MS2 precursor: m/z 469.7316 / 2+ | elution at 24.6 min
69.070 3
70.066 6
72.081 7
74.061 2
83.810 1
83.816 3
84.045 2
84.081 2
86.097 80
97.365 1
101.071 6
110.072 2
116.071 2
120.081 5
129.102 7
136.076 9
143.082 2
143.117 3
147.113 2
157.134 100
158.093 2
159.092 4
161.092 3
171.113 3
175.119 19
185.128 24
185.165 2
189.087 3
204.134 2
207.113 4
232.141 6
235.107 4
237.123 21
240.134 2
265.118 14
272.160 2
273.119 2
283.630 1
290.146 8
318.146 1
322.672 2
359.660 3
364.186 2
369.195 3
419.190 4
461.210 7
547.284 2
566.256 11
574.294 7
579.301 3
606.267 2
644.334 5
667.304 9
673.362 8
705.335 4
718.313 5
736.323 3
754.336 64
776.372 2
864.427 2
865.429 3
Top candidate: AISTFEDR, confident
Chemical formula: C40H63N11O15; Cleavages seen: 6 of 7; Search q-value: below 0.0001; Protein match: Histone family protein nucleoid-structuring protein H-NS (Pden_2782, A1B5S2); Residues: 23-30; Protein's organism: Paracoccus denitrificans; Precursor neutral mass: 937.449 Da
Ion assignments: 175.12 y_1 +R, 290.15 y_2 +D, 419.19 y_3 +E, 566.26 y_4 +F, 283.63 y_4++, 667.30 y_5 +T, 754.34 y_6 +S, 185.13 b_2 +AI, 272.16 b_3 +S, 158.09 y_1-NH3, 273.12 y_2-NH3, 736.32 y_6-H2O, 157.13 a_2, 161.09 internal ST-CO, 189.09 internal ST, 74.06 imm T, 84.05 imm E-H2O, 86.10 imm L/I, 120.08 imm F

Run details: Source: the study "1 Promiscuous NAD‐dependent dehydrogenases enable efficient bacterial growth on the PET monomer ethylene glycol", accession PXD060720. Origin (species): Paracoccus denitrificans SD1. Proteolytic enzyme: trypsin. Precursors were fragmented using HCD; instrument: Orbitrap Exploris 480.